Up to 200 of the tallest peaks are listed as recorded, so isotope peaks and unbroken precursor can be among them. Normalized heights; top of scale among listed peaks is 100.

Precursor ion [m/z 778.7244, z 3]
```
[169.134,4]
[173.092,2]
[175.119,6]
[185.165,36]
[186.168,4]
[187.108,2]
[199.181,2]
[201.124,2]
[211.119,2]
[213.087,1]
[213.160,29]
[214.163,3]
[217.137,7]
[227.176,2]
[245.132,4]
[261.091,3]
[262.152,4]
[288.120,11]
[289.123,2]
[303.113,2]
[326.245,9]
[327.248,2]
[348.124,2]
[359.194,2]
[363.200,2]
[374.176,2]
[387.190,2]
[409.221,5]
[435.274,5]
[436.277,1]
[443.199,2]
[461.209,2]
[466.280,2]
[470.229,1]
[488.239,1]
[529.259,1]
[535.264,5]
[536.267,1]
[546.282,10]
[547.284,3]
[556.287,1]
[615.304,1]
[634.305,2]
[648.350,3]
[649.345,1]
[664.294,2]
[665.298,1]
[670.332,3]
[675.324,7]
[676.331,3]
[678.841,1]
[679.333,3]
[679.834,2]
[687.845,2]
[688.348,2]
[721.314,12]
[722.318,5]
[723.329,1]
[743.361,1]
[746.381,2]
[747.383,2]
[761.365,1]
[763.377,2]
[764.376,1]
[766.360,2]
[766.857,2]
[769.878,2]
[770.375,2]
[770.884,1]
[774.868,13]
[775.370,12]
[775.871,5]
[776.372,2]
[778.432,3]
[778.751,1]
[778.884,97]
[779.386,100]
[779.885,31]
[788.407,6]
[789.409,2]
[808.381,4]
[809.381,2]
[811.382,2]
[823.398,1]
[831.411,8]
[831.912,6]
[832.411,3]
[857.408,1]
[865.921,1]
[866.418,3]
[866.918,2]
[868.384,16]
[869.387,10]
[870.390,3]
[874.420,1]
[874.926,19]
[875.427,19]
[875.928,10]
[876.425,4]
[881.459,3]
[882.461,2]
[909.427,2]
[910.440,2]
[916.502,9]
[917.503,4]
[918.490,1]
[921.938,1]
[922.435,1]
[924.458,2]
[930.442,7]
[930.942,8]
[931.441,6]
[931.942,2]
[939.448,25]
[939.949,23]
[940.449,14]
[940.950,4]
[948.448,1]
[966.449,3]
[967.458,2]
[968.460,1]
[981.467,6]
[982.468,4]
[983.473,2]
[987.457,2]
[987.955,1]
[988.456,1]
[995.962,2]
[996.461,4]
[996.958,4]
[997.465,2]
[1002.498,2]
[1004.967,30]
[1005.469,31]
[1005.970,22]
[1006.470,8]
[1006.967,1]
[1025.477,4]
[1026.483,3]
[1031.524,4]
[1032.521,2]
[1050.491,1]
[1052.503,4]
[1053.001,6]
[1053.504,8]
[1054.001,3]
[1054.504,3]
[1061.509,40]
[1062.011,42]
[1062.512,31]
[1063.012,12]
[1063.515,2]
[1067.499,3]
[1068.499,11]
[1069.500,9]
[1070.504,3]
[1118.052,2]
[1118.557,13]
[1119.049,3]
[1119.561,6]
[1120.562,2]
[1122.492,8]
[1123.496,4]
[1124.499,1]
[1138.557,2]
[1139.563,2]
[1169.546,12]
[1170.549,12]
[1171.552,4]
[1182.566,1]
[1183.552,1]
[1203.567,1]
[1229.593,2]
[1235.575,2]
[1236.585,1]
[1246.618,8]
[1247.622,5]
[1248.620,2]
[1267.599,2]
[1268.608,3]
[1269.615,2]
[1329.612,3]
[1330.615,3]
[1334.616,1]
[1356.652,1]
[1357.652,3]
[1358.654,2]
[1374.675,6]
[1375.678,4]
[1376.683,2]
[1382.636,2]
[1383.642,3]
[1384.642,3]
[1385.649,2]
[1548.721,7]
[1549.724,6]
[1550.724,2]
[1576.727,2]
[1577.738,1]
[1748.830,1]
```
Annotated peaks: y1 at 175.12, y2 at 262.15, y3 at 409.22, y4 at 546.28, y5 at 675.32, y6 at 788.41, y7 at 916.50, y8 at 1031.52, y9 at 1118.56, y10 at 1246.62, y11 at 1374.68, y11²⁺ at 687.85, y12 at 1548.72, y12²⁺ at 774.87, y13²⁺ at 831.41, y14 at 1748.83, y14²⁺ at 874.93, y15²⁺ at 939.45, y16²⁺ at 1004.97, y17²⁺ at 1061.51, y18²⁺ at 1118.05, b2 at 213.16, b3 at 326.25, y4-NH3 at 529.26, y10-NH3 at 1229.59, y10-NH3²⁺ at 615.30, y11-NH3 at 1357.65, y11-H2O²⁺ at 678.84, y11-NH3²⁺ at 679.33, y12-NH3²⁺ at 766.36, y14-H2O²⁺ at 865.92, y14-NH3²⁺ at 866.42, y15-H2O²⁺ at 930.44, y16-H2O²⁺ at 995.96, y16-NH3²⁺ at 996.46, y17-H2O²⁺ at 1052.50, y17-NH3²⁺ at 1053.00, a2 at 185.17, internal-IL-CO at 199.18, internal-SL at 201.12, internal-LM-CO at 217.14, internal-IL at 227.18, internal-LM at 245.13, internal-ME at 261.09, internal-C[+71.0371]Q at 303.11, internal-MES at 348.12, internal-LME at 374.18, internal-LMES at 461.21, a2 13C at 186.17, b2 13C at 214.16, b3 13C at 327.25, y4 13C at 547.28, y5 13C at 676.33, y11-NH3²⁺ 13C at 679.83, y11²⁺ 13C at 688.35, y12-NH3²⁺ 13C at 766.86, y12²⁺ 13C at 775.37, y12²⁺ 13C2 at 775.87, y12²⁺ 13C3 at 776.37, y6 13C at 789.41, y13²⁺ 13C at 831.91, y13²⁺ 13C2 at 832.41, y14-NH3²⁺ 13C at 866.92, y14²⁺ 13C at 875.43, y14²⁺ 13C2 at 875.93, y14²⁺ 13C3 at 876.43, y7 13C at 917.50, y15-H2O²⁺ 13C at 930.94, y15-H2O²⁺ 13C2 at 931.44, y15-H2O²⁺ 13C3 at 931.94, y15²⁺ 13C at 939.95, y15²⁺ 13C2 at 940.45, y15²⁺ 13C3 at 940.95, y16-NH3²⁺ 13C at 996.96, y16-NH3²⁺ 13C2 at 997.47, y16²⁺ 13C at 1005.47, y16²⁺ 13C2 at 1005.97, y16²⁺ 13C3 at 1006.47, y8 13C at 1032.52, y17-NH3²⁺ 13C at 1053.50, y17-NH3²⁺ 13C2 at 1054.00, y17-NH3²⁺ 13C3 at 1054.50, y17²⁺ 13C at 1062.01, y17²⁺ 13C2 at 1062.51, y17²⁺ 13C3 at 1063.01, y9 13C at 1119.56, y9 13C2 at 1120.56, y10 13C at 1247.62, y10 13C2 at 1248.62, y11-NH3 13C at 1358.65, y11 13C at 1375.68, y11 13C2 at 1376.68, y12 13C at 1549.72, y12 13C2 at 1550.72
Putative peptide: VILMESLC[+71.0371]QQSDKLEHFSR
Confidence: probable, 90%
Mods: propionamide on C8 | Molecular formula: C100H164N28O32S2 | Calculated mass: 2333.1508 Da | Precursor error: +0.2 ppm | Share of listed intensity explained: 57% | Cleavages seen: 18 of 18 | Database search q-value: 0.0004 | Taxon: Homo sapiens | Observed mass: 2333.151 Da

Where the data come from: The sample was obtained from Homo sapiens. The proteins had been digested by trypsin. Spectra were acquired by HCD fragmentation; the instrument was Orbitrap Fusion Lumos.